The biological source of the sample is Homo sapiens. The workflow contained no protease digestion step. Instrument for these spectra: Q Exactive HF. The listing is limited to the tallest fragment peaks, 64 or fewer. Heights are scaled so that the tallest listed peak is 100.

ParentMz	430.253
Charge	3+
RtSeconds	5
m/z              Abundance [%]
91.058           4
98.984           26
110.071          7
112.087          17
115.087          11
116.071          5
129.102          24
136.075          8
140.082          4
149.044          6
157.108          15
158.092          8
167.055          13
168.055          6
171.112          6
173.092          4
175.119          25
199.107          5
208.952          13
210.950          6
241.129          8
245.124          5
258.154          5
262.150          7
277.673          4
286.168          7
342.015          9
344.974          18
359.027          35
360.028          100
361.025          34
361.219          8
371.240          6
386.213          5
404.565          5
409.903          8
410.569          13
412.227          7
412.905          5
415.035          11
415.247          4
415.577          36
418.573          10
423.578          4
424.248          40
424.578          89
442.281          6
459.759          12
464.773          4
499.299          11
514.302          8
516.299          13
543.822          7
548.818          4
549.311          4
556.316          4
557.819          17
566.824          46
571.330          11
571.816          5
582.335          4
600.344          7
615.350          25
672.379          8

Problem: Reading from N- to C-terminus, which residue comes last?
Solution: It is arginine (R).

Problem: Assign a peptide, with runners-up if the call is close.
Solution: RTIAGTTRAVSR - high

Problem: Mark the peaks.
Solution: immonium R-NH3 (112.087), y1-H2O (157.108), y1-NH3 (158.092), int(AV) (171.112), y1 (175.119), b2-NH3 (241.129), y2-NH3 (245.124), b2 (258.154), y2 (262.150), y5-NH3++ (286.168), y3 (361.219), b3 (371.240), p-NH3+++ (424.578), b4 (442.281), y9++ (459.759), b9++ (464.773), b5 (499.299), b10++ (514.302), y10++ (516.299), b11-H2O++ (548.818), b11-NH3++ (549.311), b11++ (557.819), y11++ (566.824), y5-NH3 (571.330), b6-H2O (582.335), b6 (600.344), y6-NH3 (672.379)

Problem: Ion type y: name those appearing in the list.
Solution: y1, y2, y3, y9, y10 and y11.